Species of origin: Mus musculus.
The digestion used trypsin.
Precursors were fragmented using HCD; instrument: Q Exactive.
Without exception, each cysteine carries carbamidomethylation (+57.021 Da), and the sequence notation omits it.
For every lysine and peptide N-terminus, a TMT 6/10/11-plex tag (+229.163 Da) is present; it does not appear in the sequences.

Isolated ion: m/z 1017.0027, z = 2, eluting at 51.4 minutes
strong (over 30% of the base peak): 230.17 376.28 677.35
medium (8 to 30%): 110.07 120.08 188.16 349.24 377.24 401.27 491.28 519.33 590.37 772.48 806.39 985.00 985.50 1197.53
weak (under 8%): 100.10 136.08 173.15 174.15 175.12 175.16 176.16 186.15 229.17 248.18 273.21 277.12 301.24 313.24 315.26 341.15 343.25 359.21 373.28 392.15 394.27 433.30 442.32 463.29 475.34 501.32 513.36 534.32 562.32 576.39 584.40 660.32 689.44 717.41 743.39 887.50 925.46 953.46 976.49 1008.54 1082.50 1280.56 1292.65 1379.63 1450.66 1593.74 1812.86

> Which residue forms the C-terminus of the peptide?
K, that is, lysine.

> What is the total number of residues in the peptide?
The peptide is 13 residues long.

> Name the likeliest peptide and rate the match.
  FNADEFEDM[Oxidation]VAE[Methyl]K	90%

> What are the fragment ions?
  376.28 y1 +K
  519.33 y2 +E[Methyl]
  590.37 y3 +A
  689.44 y4 +V
  377.24 b1 +F
  491.28 b2 +N
  562.32 b3 +A
  677.35 b4 +D
  806.39 b5 +E
  953.46 b6 +F
  1082.50 b7 +E
  1197.53 b8 +D
  501.32 y2-H2O
  772.48 y5-CH4SO
  887.50 y6-CH4SO
  1292.65 y9-CH4SO
  660.32 b4-NH3
  1280.56 b9-CH4SO
  1379.63 b10-CH4SO
  1450.66 b11-CH4SO
  349.24 a1
  463.29 a2
  534.32 a3
  925.46 a6
  985.00 precursor-CH4SO^2+
  277.12 internal EF
  392.15 internal DEF
  120.08 imm(F)
  230.17 cleaved tag
  985.50 precursor-CH4SO^2+ 13C

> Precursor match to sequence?
Expected m/z 1017.0005; deviation +2.1 ppm.

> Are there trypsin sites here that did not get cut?
No, none.